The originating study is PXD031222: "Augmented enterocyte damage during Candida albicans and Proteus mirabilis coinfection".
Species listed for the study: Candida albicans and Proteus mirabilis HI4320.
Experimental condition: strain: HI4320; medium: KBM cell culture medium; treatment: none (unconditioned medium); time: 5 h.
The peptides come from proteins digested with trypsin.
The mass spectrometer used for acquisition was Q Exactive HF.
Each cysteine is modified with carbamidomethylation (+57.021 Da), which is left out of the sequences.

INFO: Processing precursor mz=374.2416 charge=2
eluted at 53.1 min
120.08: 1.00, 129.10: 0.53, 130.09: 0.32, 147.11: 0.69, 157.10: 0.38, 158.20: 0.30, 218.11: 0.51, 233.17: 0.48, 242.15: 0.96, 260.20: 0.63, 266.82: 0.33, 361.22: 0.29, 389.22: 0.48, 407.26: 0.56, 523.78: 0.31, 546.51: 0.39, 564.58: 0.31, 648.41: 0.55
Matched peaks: y1 +K 147.11, y2 +L 260.20, y3 +F 407.26, y6 +GAI 648.41, b2 +VG 157.10, y1-NH3 130.09, a2 129.10, internal GAI 242.15, internal GAIF 389.22, Imm-F 120.08
Sequence: VGAIFLK
ID confidence: high
Mods: none | Calculated monoisotopic mass: 746.4691 Da | Precursor error: -0.6 ppm | Matched intensity: 67% | Protein's organism: Proteus mirabilis | Neutral mass: 746.469 Da | Order taken from the database: A3-I4